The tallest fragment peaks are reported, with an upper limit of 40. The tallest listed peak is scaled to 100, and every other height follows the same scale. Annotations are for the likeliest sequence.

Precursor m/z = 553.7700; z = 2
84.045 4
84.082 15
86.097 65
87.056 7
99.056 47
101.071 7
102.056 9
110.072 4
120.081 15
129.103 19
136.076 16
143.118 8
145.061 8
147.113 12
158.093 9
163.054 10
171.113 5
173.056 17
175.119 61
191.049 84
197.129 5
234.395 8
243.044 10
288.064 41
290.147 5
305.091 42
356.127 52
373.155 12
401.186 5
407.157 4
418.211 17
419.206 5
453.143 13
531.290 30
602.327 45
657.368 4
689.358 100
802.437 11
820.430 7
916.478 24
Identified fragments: 175.119 [y1 +R], 290.147 [y2 +D], 418.211 [y3 +Q], 531.290 [y4 +I], 602.327 [y5 +A], 689.358 [y6 +S], 802.437 [y7 +L], 916.478 [y8 +N], 191.049 [b1 +(carb)-M(ox)], 305.091 [b2 +N], 158.093 [y1-NH3], 288.064 [b2-NH3], 163.054 [a1], 84.045 [imm. Q-NH3], 86.097 [imm. L/I], 87.056 [imm. N], 101.071 [imm. Q]
Proposed peptides:
1) (carb)-M(ox)NLSAIQDR	90%
PTMs: carbamylation on the N-terminus and oxidation on M1
Calculated monoisotopic mass: 1105.5186 Da
Precursor error: +6.2 ppm
Bonds covered: 8 of 8
Measured neutral mass: 1105.525 Da
Stretches of unproven order: none

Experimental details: Organism of origin: Homo sapiens. Sample details: material: lung tissue; clinical group: adjacent non-tumor lung; method: label-free LC-MS/MS, Q Exactive, basic reversed-phase fractionation; fraction: bRPLC fraction 10. The sample was digested using trypsin. Fragmentation was carried out by HCD.